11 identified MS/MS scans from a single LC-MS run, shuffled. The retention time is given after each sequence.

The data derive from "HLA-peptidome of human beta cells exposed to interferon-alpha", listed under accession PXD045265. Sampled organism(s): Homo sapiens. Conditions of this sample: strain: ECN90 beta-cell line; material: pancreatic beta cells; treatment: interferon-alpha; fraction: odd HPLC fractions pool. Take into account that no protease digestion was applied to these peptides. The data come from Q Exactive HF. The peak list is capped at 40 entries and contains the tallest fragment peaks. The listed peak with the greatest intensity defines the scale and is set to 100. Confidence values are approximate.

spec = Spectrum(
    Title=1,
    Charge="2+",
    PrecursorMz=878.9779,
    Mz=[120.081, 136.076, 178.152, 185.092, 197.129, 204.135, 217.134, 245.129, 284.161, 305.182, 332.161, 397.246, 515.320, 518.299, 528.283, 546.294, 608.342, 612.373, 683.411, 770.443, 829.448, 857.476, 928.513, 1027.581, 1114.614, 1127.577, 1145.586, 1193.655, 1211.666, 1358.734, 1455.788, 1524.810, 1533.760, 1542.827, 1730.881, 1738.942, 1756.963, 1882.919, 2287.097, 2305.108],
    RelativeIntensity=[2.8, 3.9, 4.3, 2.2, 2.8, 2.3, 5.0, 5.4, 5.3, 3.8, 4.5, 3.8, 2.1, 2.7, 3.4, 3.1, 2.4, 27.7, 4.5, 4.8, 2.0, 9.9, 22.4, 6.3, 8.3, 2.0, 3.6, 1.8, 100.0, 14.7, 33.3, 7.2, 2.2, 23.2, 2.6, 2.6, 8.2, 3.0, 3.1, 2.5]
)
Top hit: LTSPFPSVASSAPPLTGK [99%]
Peak assignments:
| m/z | ion |
|---|---|
| 120.081 | imm F |
| 185.092 | int SP |
| 197.129 | b2-H2O |
| 204.135 | y2 |
| 217.134 | int PF-CO |
| 245.129 | int PF |
| 284.161 | b3-H2O |
| 305.182 | y3 |
| 332.161 | int SPF |
| 515.320 | y5 |
| 518.299 | a5 |
| 528.283 | b5-H2O |
| 546.294 | b5 |
| 612.373 | y6 |
| 683.411 | y7 |
| 770.443 | y8 |
| 829.448 | b8 |
| 857.476 | y9 |
| 928.513 | y10 |
| 1027.581 | y11 |
| 1114.614 | y12 |
| 1127.577 | b12-H2O |
| 1145.586 | b12 |
| 1193.655 | y13-H2O |
| 1211.666 | y13 |
| 1358.734 | y14 |
| 1455.788 | y15 |
| 1524.810 | y16-H2O |
| 1542.827 | y16 |
| 1756.963 | precursor |
Elution time: 68.5 minutes

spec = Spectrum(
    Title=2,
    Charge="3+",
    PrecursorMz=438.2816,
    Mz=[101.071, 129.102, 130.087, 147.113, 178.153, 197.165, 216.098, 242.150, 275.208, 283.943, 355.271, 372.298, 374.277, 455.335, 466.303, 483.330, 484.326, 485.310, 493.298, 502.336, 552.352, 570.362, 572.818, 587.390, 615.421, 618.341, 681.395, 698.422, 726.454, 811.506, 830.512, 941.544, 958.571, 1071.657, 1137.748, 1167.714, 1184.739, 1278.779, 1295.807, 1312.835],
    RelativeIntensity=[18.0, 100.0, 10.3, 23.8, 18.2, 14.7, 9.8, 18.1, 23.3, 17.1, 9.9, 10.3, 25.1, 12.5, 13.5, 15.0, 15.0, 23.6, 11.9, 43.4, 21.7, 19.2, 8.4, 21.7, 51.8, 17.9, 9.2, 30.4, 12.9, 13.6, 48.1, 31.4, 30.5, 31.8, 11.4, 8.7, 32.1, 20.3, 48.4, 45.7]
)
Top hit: KLLQSQLQVKK [99%]
Peak assignments:
| m/z | ion |
|---|---|
| 101.071 | imm Q |
| 129.102 | y1-H2O |
| 130.087 | y1-NH3 |
| 147.113 | y1 |
| 216.098 | int QS |
| 242.150 | int LQ |
| 275.208 | y2 |
| 355.271 | b3 |
| 374.277 | y3 |
| 455.335 | a4 |
| 466.303 | b4-NH3 |
| 483.330 | b4 |
| 484.326 | y4-H2O |
| 485.310 | y4-NH3 |
| 502.336 | y4 |
| 552.352 | b5-H2O |
| 570.362 | b5 |
| 615.421 | y5 |
| 681.395 | b6-NH3 |
| 698.422 | b6 |
| 726.454 | y6-NH3 |
| 811.506 | b7 |
| 830.512 | y7 |
| 941.544 | y8-NH3 |
| 958.571 | y8 |
| 1071.657 | y9 |
| 1167.714 | y10-NH3 |
| 1184.739 | y10 |
| 1312.835 | precursor |
Elution time: 31.6 minutes

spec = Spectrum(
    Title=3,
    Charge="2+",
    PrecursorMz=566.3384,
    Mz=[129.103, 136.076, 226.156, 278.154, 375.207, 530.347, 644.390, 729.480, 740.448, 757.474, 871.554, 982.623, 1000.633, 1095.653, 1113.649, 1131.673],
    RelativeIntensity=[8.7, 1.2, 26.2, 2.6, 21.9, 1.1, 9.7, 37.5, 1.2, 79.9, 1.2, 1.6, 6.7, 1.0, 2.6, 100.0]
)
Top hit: RLFIGGIPKM [99%]
Peak assignments:
| m/z | ion |
|---|---|
| 278.154 | y2 |
| 375.207 | y3 |
| 530.347 | b4 |
| 644.390 | b6 |
| 729.480 | a7 |
| 740.448 | b7-NH3 |
| 757.474 | b7 |
| 982.623 | b9 |
| 1131.673 | precursor |
Elution time: 58.6 minutes

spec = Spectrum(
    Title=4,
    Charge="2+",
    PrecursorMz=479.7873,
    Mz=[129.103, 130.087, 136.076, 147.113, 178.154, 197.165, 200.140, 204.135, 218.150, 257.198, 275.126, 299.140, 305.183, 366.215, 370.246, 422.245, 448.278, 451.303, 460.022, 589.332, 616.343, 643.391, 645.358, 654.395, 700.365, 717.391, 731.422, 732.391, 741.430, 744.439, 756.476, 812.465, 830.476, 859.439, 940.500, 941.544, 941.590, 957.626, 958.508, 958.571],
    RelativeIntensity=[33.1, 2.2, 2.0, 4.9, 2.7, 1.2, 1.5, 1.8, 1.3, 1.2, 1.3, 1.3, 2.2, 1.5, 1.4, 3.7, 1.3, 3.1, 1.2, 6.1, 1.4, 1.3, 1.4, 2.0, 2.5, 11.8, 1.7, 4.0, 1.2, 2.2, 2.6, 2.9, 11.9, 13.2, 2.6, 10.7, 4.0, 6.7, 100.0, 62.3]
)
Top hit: KLQGQVSAK [99%]
Peak assignments:
| m/z | ion |
|---|---|
| 129.103 | y1-H2O |
| 130.087 | y1-NH3 |
| 147.113 | y1 |
| 200.140 | y2-H2O |
| 218.150 | y2 |
| 305.183 | y3 |
| 370.246 | b3 |
| 589.332 | y6 |
| 654.395 | b6 |
| 700.365 | y7-NH3 |
| 717.391 | y7 |
| 741.430 | b7 |
| 812.465 | b8 |
| 830.476 | y8 |
| 958.571 | precursor |
Elution time: 22.6 minutes

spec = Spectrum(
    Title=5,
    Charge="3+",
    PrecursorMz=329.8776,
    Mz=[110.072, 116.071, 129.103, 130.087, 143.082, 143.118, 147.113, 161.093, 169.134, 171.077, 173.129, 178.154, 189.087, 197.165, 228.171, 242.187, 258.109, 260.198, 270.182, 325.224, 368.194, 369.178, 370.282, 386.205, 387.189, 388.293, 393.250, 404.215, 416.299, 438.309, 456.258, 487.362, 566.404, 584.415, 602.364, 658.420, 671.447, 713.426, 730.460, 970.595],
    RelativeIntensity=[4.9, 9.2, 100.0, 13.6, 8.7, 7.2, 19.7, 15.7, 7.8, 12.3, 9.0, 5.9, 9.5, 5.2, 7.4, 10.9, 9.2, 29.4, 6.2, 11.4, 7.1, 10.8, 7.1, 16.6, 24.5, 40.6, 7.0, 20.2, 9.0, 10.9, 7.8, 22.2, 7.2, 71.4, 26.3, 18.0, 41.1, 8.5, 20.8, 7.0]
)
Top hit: KSTSPVKLK [99%]
Peak assignments:
| m/z | ion |
|---|---|
| 129.103 | y1-H2O |
| 130.087 | y1-NH3 |
| 147.113 | y1 |
| 161.093 | int ST-CO |
| 171.077 | int ST-H2O |
| 189.087 | int ST |
| 228.171 | int VK |
| 242.187 | y2-H2O |
| 260.198 | y2 |
| 325.224 | int PVK |
| 370.282 | y3-H2O |
| 386.205 | b4-H2O |
| 387.189 | b4-NH3 |
| 388.293 | y3 |
| 404.215 | b4 |
| 438.309 | int PVKL |
| 487.362 | y4 |
| 584.415 | y5 |
| 671.447 | y6 |
Elution time: 24.1 minutes

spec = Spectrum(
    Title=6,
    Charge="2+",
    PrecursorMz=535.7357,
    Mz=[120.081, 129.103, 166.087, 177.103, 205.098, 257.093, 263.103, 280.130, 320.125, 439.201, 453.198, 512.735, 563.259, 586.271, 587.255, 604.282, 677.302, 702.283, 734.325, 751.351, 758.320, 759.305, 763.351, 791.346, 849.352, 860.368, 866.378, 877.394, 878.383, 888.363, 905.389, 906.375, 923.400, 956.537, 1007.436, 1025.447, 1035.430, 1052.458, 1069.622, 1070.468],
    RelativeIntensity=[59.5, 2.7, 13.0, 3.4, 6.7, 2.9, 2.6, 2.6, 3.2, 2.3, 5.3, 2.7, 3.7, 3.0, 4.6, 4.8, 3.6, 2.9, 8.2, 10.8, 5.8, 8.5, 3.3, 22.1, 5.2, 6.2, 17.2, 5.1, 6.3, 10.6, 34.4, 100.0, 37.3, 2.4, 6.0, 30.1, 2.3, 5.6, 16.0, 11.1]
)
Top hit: FGDSRGGGGNF [99%]
Peak assignments:
| m/z | ion |
|---|---|
| 120.081 | imm F |
| 166.087 | y1 |
| 177.103 | a2 |
| 205.098 | b2 |
| 263.103 | y2-NH3 |
| 280.130 | y2 |
| 320.125 | b3 |
| 453.198 | b10²⁺ |
| 563.259 | b5 |
| 677.302 | b7 |
| 734.325 | b8 |
| 751.351 | y8 |
| 763.351 | a9 |
| 791.346 | b9 |
| 849.352 | y9-NH3 |
| 866.378 | y9 |
| 877.394 | a10 |
| 888.363 | b10-NH3 |
| 905.389 | b10 |
| 906.375 | y10-NH3 |
| 923.400 | y10 |
| 1070.468 | precursor |
Elution time: 38.1 minutes

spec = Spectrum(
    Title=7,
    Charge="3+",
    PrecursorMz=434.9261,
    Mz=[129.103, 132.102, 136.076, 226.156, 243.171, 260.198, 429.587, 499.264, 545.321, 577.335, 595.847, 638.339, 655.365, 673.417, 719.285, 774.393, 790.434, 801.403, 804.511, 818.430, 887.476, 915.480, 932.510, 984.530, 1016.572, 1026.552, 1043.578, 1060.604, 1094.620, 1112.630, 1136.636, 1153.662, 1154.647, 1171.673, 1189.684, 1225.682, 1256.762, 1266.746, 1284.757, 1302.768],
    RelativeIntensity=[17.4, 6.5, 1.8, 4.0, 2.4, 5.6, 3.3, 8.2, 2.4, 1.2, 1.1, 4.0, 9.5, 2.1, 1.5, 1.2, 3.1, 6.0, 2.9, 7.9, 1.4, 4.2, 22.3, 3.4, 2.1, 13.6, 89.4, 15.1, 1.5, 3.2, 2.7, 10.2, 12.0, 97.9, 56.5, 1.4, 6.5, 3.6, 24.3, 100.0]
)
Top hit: RLNDRYPKKL [99%]
Peak assignments:
| m/z | ion |
|---|---|
| 132.102 | y1 |
| 136.076 | imm Y |
| 226.156 | int PK |
| 260.198 | y2 |
| 499.264 | b4 |
| 545.321 | int RYPK |
| 577.335 | b9-H2O²⁺ |
| 638.339 | b5-NH3 |
| 655.365 | b5 |
| 790.434 | a6 |
| 801.403 | b6-NH3 |
| 804.511 | y6 |
| 818.430 | b6 |
| 915.480 | b7 |
| 1026.552 | b8-NH3 |
| 1043.578 | b8 |
| 1153.662 | b9-H2O |
| 1154.647 | b9-NH3 |
| 1171.673 | b9 |
| 1302.768 | precursor |
Elution time: 27.7 minutes

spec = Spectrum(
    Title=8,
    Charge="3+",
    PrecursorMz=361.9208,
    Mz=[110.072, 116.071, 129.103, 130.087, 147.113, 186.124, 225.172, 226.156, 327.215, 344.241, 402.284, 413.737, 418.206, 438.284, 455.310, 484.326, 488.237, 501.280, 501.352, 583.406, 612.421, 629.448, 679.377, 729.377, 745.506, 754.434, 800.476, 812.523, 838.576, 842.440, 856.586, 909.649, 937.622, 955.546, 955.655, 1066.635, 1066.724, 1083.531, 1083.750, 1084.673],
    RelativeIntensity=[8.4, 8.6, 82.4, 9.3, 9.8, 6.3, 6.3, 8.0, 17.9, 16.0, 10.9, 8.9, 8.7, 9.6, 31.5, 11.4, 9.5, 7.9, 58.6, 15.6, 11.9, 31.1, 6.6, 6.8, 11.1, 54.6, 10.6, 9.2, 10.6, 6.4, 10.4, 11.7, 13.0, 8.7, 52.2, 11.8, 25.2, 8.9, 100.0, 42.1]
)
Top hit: RLGKKVRVK [99%]
Peak assignments:
| m/z | ion |
|---|---|
| 129.103 | y1-H2O |
| 130.087 | y1-NH3 |
| 147.113 | y1 |
| 327.215 | b3 |
| 402.284 | y3 |
| 438.284 | b4-NH3 |
| 455.310 | b4 |
| 484.326 | y4-NH3 |
| 501.352 | y4 |
| 583.406 | b5 |
| 612.421 | y5-NH3 |
| 629.448 | y5 |
| 838.576 | b7 |
| 1083.750 | precursor |
Elution time: 21.3 minutes

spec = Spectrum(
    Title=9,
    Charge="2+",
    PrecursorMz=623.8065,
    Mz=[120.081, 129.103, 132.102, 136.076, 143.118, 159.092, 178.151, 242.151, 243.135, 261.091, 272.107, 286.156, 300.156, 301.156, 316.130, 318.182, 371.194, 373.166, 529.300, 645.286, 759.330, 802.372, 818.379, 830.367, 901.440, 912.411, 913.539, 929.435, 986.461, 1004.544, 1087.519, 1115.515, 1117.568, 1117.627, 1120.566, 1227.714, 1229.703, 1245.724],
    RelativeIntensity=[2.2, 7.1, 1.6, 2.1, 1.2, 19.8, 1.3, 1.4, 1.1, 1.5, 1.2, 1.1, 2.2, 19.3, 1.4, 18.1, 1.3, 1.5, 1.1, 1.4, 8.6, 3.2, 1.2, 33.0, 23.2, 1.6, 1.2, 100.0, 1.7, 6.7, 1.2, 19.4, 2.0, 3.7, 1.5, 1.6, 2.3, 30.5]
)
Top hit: RETEENAVWI [99%]
Peak assignments:
| m/z | ion |
|---|---|
| 132.102 | y1 |
| 159.092 | imm W |
| 286.156 | int VW |
| 318.182 | y2 |
| 645.286 | b5 |
| 759.330 | b6 |
| 802.372 | a7 |
| 830.367 | b7 |
| 901.440 | a8 |
| 912.411 | b8-NH3 |
| 929.435 | b8 |
| 1087.519 | a9 |
| 1115.515 | b9 |
Elution time: 57.4 minutes

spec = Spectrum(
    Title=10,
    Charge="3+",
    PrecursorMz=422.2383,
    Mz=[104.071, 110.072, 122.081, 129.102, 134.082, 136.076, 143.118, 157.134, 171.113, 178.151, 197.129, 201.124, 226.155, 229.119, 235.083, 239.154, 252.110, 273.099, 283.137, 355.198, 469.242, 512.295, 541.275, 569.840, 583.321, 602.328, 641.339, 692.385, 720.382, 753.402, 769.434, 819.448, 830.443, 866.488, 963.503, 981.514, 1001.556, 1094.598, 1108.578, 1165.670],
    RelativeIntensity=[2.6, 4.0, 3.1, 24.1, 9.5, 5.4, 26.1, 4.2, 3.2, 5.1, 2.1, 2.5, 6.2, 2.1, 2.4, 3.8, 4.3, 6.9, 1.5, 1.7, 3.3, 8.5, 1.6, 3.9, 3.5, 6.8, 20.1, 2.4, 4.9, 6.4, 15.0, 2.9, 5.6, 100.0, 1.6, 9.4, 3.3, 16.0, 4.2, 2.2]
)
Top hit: GIIDPKESHRL [99%]
Peak assignments:
| m/z | ion |
|---|---|
| 110.072 | imm H |
| 143.118 | a2 |
| 171.113 | b2 |
| 201.124 | int ID-CO |
| 226.155 | int PK |
| 229.119 | int ID |
| 355.198 | int PKE |
| 512.295 | y4 |
| 641.339 | y5 |
| 769.434 | y6 |
| 866.488 | y7 |
| 963.503 | y8-H2O |
| 981.514 | y8 |
| 1094.598 | y9 |
Elution time: 35.4 minutes

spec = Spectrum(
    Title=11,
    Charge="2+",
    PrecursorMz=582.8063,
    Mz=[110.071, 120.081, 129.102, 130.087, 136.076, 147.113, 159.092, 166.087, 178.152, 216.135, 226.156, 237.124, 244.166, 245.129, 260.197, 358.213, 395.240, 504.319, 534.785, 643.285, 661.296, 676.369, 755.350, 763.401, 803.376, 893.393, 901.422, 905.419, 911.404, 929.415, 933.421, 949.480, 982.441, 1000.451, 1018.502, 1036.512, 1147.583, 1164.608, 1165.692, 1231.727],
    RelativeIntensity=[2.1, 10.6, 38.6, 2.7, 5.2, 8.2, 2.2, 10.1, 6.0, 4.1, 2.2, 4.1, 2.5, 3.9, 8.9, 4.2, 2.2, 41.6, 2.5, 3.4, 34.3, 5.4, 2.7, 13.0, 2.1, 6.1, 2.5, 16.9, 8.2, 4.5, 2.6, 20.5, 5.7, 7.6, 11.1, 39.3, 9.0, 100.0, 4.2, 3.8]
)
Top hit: KSWSGDPFLK [99%]
Peak assignments:
| m/z | ion |
|---|---|
| 120.081 | imm F |
| 129.102 | y1-H2O |
| 130.087 | y1-NH3 |
| 147.113 | y1 |
| 159.092 | imm W |
| 216.135 | b2 |
| 245.129 | int PF |
| 260.197 | y2 |
| 358.213 | int PFL |
| 504.319 | y4 |
| 643.285 | b6-H2O |
| 661.296 | b6 |
| 676.369 | y6 |
| 763.401 | y7 |
| 905.419 | b8 |
| 949.480 | y8 |
| 1018.502 | b9 |
| 1036.512 | y9 |
| 1164.608 | precursor |
Elution time: 47.3 minutes